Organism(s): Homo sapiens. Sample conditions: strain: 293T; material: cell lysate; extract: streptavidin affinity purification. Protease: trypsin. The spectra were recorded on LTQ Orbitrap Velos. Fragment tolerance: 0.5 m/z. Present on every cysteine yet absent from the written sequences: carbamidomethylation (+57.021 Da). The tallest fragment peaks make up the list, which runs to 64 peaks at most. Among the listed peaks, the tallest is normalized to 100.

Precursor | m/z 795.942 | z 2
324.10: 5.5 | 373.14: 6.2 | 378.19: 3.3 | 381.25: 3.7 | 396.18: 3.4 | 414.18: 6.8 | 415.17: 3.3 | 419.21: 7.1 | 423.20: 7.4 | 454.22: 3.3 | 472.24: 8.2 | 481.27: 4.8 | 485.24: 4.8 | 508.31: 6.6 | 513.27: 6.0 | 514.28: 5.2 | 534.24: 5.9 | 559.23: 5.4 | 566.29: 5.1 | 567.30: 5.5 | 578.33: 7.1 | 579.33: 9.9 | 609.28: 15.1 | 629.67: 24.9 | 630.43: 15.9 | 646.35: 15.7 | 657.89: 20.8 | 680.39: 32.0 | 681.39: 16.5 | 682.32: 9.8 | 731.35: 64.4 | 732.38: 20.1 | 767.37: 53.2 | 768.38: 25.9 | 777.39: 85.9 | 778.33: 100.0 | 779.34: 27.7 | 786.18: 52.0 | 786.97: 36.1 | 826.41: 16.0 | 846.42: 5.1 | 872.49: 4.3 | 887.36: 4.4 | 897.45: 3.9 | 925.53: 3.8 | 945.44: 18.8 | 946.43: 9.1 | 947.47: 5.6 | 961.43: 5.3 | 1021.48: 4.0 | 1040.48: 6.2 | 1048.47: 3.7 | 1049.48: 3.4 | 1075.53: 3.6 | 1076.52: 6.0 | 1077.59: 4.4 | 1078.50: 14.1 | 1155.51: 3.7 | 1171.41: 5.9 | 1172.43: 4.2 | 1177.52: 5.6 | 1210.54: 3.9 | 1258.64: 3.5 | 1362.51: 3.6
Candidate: YLHVGYIVPPAPEK(+8.01) (confidence 70%)
Precursor neutral mass: 1589.869 Da
Fragment annotation:
- y(12) 2+, 657.89
- b(8), 945.44
- y(6), 646.35
- y(10), 1078.50
- b(8) iso1, 946.43
- b(3), 414.18
- y(7) 2+, 373.14
- b(4), 513.27
- y(11), 1177.52
- b(7), 846.42
- a(4), 485.24
- y(9), 1021.48
- b(11), 1210.54
- y(3), 381.25
- b(3)-H2O, 396.18